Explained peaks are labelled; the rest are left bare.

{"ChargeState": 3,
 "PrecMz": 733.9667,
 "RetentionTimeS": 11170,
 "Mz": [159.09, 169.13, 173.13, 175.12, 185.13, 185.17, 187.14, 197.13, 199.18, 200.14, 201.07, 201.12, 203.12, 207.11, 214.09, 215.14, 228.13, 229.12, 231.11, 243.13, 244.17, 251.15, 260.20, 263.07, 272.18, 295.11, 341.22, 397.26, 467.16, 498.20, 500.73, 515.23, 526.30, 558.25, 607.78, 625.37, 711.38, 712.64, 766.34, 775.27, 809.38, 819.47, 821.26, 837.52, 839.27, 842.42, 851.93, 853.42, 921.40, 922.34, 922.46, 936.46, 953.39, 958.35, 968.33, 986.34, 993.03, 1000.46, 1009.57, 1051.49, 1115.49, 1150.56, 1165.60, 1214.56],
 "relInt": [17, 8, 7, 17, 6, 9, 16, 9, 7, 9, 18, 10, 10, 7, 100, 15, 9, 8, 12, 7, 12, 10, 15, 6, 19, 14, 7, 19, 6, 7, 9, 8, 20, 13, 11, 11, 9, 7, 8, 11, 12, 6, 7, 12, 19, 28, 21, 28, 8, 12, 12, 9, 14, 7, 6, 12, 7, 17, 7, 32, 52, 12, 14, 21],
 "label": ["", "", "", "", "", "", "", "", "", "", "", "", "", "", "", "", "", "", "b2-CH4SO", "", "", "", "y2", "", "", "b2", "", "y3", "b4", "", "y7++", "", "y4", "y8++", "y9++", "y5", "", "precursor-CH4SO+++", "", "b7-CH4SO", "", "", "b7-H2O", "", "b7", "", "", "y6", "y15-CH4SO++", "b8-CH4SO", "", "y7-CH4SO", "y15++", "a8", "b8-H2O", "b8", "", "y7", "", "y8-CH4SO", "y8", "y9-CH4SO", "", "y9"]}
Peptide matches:
1. FM(+15.99)GDC(+125.05)SGFVDM(+15.99)C(+125.05)VEHIK - 0.99
Chemical formula: C94H138N22O31S4 | Calculated monoisotopic mass: 2198.8781 Da | Backbone bonds with an ion: 11 of 16 | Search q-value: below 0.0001

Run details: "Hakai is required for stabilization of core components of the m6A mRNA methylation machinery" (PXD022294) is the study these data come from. Source organism: Drosophila melanogaster. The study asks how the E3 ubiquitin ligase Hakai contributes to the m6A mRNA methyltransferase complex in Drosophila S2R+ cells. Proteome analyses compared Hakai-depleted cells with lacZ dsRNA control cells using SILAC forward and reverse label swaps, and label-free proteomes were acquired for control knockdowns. Sample details: strain: S2R+; material: cells; genotype: control knockdown (lacZ dsRNA). The digestion used trypsin. MS2 spectra: HCD, acquired on Q Exactive Plus.